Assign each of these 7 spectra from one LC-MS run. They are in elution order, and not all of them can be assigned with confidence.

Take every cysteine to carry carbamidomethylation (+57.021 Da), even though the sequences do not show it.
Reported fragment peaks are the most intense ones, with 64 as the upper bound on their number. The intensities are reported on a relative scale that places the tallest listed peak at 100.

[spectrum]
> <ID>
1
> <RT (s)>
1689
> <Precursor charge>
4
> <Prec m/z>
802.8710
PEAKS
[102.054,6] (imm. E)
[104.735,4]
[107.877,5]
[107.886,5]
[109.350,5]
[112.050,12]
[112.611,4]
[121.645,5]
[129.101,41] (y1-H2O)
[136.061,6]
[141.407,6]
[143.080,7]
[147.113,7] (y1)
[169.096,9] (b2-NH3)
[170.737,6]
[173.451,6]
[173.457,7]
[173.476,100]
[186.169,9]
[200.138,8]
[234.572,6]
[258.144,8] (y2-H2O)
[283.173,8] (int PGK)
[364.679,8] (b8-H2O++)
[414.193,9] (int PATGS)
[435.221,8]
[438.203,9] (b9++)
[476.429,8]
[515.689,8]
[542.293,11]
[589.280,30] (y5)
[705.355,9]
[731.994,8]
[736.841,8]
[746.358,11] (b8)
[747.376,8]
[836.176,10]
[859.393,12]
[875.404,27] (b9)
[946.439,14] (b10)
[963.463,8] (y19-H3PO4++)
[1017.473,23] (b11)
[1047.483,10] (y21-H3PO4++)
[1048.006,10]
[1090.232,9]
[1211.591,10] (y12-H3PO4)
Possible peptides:
  KGEGTTTAEAAPATGSKPDEPGKAGET(ph)PSEEK [fairly confident, 85%]
PTMs: phosphorylation on T27 | Formula: C129H211N36O57P | Calculated monoisotopic mass: 3207.4456 Da | Error: +2.9 ppm

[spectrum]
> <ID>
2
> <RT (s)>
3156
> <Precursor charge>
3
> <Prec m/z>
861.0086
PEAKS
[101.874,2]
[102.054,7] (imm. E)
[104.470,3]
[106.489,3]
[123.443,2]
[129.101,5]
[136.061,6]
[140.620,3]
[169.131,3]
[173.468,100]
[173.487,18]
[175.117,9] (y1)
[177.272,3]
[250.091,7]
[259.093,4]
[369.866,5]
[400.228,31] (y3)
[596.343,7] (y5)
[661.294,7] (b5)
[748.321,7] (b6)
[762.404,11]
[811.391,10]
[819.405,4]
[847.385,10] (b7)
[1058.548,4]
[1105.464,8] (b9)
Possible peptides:
  REPYDSVEESS(ph)ESENS(ph)PVPQR [doubtful, 25%]
  REPYDSVEESSES(ph)ENS(ph)PVPQR [doubtful, 25%]
  REPYDSVEES(ph)SESENS(ph)PVPQR [doubtful, 20%]
  REPYDSVEESS(ph)ES(ph)ENSPVPQR [doubtful, 5%]
The doubt is over which residue is modified.

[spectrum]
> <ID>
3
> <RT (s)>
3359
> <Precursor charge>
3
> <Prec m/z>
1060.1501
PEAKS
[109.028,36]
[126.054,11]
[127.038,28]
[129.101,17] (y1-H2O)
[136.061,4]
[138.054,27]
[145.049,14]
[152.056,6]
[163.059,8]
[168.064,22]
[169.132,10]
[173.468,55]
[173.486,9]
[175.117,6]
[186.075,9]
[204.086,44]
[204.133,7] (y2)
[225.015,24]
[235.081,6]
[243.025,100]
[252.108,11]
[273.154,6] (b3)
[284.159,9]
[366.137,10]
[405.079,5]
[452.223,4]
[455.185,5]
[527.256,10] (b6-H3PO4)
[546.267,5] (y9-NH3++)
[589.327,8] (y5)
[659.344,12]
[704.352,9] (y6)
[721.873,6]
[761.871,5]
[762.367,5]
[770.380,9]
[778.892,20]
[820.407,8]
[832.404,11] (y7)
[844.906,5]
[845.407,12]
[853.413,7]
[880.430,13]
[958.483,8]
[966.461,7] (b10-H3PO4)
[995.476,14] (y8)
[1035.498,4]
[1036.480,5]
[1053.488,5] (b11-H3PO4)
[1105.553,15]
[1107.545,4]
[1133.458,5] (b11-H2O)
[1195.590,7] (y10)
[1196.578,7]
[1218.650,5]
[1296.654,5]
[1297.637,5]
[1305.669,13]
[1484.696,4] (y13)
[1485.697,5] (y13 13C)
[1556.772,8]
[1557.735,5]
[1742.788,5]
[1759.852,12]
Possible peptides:
  SGKQGS(ph)PDQVSPVSEMTSTSLYQDKQEGK [leaning, 80%]
  S(ph)GKQGSPDQVSPVSEMTSTSLYQDKQEGK [doubtful, 5%]
The doubt is over which residue is modified.

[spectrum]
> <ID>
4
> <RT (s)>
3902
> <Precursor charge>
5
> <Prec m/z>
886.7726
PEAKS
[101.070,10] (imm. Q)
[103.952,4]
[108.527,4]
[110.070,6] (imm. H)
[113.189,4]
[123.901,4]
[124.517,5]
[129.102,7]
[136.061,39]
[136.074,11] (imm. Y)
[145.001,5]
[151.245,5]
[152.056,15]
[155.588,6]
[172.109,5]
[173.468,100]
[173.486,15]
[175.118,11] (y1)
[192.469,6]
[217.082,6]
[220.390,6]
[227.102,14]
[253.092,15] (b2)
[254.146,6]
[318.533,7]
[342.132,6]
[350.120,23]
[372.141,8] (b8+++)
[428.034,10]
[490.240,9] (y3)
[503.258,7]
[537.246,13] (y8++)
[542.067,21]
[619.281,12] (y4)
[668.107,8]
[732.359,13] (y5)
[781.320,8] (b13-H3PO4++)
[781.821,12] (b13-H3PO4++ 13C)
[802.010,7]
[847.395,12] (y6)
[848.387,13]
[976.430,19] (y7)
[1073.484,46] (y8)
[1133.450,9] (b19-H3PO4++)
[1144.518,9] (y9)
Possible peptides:
  DHHS(ph)THYRASEEEPEYGEEIKGY(ph)PGVQAPEDLEWER [doubtful, 30%]
  DHHSTHYRAS(ph)EEEPEYGEEIKGY(ph)PGVQAPEDLEWER [doubtful, 25%]
  DHHST(ph)HYRASEEEPEYGEEIKGY(ph)PGVQAPEDLEWER [doubtful, 10%]
  DHHS(ph)THYRASEEEPEY(ph)GEEIKGYPGVQAPEDLEWER [doubtful, 5%]
The doubt is over which residue is modified.

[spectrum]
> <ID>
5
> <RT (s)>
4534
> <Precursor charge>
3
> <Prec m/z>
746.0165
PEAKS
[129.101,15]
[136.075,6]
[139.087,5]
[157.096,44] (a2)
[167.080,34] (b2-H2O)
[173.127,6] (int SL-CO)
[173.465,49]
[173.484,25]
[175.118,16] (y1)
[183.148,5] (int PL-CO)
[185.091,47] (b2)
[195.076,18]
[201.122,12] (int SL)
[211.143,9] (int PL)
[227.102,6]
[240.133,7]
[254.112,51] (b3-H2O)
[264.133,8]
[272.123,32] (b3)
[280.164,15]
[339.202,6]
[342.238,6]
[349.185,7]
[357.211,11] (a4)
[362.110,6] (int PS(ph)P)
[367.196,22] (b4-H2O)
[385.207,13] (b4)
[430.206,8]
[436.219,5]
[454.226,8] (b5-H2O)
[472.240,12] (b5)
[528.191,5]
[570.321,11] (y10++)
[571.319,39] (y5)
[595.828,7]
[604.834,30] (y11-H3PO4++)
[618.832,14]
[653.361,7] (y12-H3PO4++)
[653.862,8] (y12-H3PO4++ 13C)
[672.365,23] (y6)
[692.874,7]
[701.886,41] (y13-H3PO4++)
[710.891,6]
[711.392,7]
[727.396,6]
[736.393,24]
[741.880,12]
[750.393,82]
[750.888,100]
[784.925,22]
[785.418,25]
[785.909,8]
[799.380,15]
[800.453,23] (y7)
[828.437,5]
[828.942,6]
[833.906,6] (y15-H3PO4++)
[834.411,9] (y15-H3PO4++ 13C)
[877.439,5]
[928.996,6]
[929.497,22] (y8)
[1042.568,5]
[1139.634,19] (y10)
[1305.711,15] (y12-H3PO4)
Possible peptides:
  SPSLSPS(ph)PPS(ph)PLEKTPLGER [confident, 98%]
PTMs: phosphorylation on S7 and phosphorylation on S10 | Formula: C91H152N24O37P2 | Calculated monoisotopic mass: 2235.0225 Da | Error: +2.3 ppm

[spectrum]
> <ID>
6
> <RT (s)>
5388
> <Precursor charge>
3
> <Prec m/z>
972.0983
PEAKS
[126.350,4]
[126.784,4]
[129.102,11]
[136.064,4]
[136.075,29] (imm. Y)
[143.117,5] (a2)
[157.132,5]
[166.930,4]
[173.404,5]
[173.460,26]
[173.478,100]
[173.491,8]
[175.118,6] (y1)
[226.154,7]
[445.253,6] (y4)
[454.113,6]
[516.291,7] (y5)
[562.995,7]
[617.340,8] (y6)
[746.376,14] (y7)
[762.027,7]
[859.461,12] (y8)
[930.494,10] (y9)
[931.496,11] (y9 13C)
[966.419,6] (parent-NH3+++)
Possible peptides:
  GLYNS(ph)TDS(ph)LDSNKAMNLALETAAAQR [doubtful, 15%]
  GLYNS(ph)TDSLDS(ph)NKAMNLALETAAAQR [doubtful, 15%]
  GLYNSTDS(ph)LDS(ph)NKAMNLALETAAAQR [doubtful, 15%]
  GLYNS(ph)T(ph)DSLDSNKAMNLALETAAAQR [doubtful, 5%]
The doubt is over which residue is modified.

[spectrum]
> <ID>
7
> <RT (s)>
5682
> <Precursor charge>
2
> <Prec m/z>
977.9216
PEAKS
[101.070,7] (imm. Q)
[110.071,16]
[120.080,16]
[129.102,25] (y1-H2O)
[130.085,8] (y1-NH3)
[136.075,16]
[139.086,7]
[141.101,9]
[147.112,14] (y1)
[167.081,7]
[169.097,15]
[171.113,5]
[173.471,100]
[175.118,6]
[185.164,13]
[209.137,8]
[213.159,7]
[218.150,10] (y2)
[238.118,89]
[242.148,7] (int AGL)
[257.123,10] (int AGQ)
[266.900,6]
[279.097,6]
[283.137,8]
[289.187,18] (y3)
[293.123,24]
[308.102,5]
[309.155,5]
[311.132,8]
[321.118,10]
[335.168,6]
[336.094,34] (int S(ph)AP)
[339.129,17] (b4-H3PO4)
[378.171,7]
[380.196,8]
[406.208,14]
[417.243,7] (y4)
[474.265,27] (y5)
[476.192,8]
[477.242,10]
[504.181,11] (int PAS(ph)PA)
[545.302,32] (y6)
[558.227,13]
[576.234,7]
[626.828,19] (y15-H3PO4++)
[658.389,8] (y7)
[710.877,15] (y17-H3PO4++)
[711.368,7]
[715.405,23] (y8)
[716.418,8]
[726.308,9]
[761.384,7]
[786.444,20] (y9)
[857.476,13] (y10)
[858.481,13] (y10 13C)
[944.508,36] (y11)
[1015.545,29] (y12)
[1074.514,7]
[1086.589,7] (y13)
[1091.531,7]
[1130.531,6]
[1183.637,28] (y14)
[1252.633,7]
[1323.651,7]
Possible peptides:
  (pyro)-QSS(ph)APAS(ph)PAASAAGLAGQAAK [tentative, 50%]
  (pyro)-QS(ph)SAPAS(ph)PAASAAGLAGQAAK [tentative, 45%]
The doubt is over which residue is modified.

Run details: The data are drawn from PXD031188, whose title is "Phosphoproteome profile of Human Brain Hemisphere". Sample origin: Homo sapiens. Phosphoproteome map of neuroanatomical regions of the human brain, comparing left and right hemispheres and regions. Tissue from each region and hemisphere was phospho-enriched and analysed by label-free LC-MS/MS. Tissue lysis with protease/phosphatase inhibitors, DTT/iodoacetamide, trypsin digestion, desalting, TiO2 phosphopeptide enrichment; label-free LC-MS/MS on Orbitrap Fusion, MaxQuant analysis. Sample details: material: brain, frontal cortex; hemisphere: left; extract: TiO2 phosphopeptide enrichment. Proteins were proteolysed with trypsin. Acquisition: HCD on Orbitrap Fusion.